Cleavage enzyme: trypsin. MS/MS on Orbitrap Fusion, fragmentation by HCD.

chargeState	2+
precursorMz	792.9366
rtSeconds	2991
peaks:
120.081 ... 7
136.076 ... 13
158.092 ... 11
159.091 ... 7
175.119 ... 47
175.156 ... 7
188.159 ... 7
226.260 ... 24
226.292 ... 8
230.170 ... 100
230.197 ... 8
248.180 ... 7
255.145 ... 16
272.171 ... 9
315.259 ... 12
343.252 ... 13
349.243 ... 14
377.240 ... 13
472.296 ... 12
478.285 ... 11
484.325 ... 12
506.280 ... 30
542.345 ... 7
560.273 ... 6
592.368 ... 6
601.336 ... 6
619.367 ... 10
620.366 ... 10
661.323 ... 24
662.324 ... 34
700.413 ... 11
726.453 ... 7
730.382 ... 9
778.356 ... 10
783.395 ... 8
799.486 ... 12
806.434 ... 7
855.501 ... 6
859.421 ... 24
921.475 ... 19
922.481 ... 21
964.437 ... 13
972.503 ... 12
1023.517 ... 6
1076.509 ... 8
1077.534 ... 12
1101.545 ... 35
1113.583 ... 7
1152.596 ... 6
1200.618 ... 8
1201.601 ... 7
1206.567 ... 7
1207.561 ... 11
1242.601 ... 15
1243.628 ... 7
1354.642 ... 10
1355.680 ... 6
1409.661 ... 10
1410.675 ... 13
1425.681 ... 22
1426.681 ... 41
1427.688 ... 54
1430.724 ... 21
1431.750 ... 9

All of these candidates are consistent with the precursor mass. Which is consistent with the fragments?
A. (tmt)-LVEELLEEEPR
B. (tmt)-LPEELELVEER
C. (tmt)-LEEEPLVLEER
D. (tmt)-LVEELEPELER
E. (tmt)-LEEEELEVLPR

E, i.e. (tmt)-LEEEELEVLPR. Count of matched b and y ions: 5 for A, 3 for B, 8 for C, 4 for D and 15 for E.

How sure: 0.99
Fragment matches: 230.170 = cleaved tag, 175.119 = y1, 1101.545 = b7, 859.421 = b5, 255.145 = y2-NH3, 1242.601 = y10, 343.252 = b1, 315.259 = a1, 972.503 = b6, 484.325 = y4, 472.296 = b2, 158.092 = y1-NH3, 730.382 = b4, 272.171 = y2, 1200.618 = b8, 1113.583 = y9, 726.453 = y6, 855.501 = y7, 601.336 = b3